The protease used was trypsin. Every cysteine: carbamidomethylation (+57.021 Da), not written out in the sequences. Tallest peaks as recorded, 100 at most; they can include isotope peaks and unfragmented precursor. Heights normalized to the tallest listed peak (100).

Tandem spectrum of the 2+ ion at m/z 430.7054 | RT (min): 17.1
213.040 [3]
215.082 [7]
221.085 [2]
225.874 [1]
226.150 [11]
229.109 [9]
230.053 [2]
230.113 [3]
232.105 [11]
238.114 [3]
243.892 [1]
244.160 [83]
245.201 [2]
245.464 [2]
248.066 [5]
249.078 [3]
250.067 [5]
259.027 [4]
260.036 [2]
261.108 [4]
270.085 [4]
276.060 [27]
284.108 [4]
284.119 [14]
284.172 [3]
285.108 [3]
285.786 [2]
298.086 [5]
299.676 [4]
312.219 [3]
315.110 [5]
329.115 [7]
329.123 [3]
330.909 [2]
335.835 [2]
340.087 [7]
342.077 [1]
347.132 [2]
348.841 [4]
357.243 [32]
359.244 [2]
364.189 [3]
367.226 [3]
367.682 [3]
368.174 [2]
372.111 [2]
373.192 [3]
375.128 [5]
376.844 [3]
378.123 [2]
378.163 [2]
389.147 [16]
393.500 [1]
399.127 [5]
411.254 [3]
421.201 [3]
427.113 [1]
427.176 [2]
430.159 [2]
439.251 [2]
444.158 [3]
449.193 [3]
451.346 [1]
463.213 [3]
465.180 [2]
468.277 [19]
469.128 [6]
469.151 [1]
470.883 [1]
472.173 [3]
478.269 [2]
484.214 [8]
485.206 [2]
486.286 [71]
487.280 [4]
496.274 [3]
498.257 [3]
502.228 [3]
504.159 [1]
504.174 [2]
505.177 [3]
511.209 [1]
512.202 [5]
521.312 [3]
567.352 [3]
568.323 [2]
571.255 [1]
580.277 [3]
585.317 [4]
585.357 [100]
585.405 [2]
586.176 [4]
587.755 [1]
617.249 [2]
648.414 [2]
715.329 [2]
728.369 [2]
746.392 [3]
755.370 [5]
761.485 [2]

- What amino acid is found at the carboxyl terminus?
  Lysine [K].

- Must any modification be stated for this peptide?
  Modifications to report: none.

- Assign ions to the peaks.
  y(2) at 244.160; y(3) at 357.243; y(4) at 486.286; y(5) at 585.357; y(6)++ at 373.192; b(2) at 276.060; b(3) at 375.128; b(4) at 504.174; b(5) at 617.249; y(2)-H2O at 226.150; y(4)-H2O at 468.277; y(5)-H2O at 567.352; y(5)-NH3 at 568.323; y(5)-H2O++ at 284.172; y(6)-H2O++ at 364.189; a(2) at 248.066; a(3) at 347.132; VELP internal at 439.251; CVEL internal at 502.228

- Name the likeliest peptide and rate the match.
  DCVELPK
Certainty: 85%